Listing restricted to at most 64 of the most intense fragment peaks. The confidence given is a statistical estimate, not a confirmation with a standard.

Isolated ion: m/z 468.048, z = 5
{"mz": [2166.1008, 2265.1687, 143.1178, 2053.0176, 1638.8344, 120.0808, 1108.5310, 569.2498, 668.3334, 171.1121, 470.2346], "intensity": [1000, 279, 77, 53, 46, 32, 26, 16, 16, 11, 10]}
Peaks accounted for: 120.0808 is immonium F | 143.1178 is a2 | 171.1121 is b2 | 470.2346 is y7++ | 668.3334 is y11++ | 1638.8344 is y13 | 2053.0176 is y16 | 2166.1008 is y17 | 2265.1687 is y18
Sequences that fit:
1. AVIEREFRPGIETTERNYR (90%)
Modified residues: none; Calculated monoisotopic mass: 2335.2033 Da; Bonds covered: 6 of 18; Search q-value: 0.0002; From protein: Glycerol kinase (glpK, P0A6F4); Location: 465-483

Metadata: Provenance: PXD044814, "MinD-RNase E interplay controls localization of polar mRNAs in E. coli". The sample material stems from Escherichia coli. Sample conditions: strain: chi1488 (minicell-producing); material: minicells (cell poles); extract: anti-GFP pull-down of MS2-GFP-bound RNA, on-bead tryptic digest. Proteins were cut into peptides with trypsin. The data come from Q Exactive Plus. These are deconvoluted peaks, so an ion of higher charge, the precursor included, can appear at its 1+ m/z.